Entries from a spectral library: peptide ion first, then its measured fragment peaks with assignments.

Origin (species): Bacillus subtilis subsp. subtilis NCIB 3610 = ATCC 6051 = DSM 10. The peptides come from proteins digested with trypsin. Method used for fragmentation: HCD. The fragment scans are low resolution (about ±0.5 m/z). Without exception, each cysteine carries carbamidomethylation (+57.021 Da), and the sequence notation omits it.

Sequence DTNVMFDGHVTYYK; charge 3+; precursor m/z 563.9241
201.0/17
203.1/32
213.1/27
214.2/45
215.2/17
216.1/24
217.1/52 = b2+
223.1/19
226.1/21
231.1/17
235.1/17
237.2/20 = y3++
243.1/23
251.1/67
252.1/23
268.1/16
279.1/18
292.2/21 = y2-H2O+
310.3/67 = y2+
313.2/49
314.1/17
322.7/18
326.4/21
331.1/56 = b3+
345.2/22
351.2/18
358.0/37
371.5/17
376.8/29
384.2/17
401.1/22
405.4/23
406.3/20
422.9/19
429.3/20
430.1/22 = b4+
434.5/58 = y7++
451.1/20
457.3/30
469.3/18
473.1/23 = y3+
483.0/20
484.1/22
491.5/45 = y8++
492.3/36
507.2/22
536.2/20
546.1/43
547.2/27
555.0/33
556.3/35
571.0/19
574.2/47 = y4+
588.0/17
631.0/100 = y10++
673.2/40 = y5+
674.3/17 = y5+ isotope
729.0/17
820.3/17
867.3/44 = y7+
982.4/58 = y8+
983.4/48
1129.5/52 = y9+
1130.4/29 = y9+ isotope
Confidence in the match: very high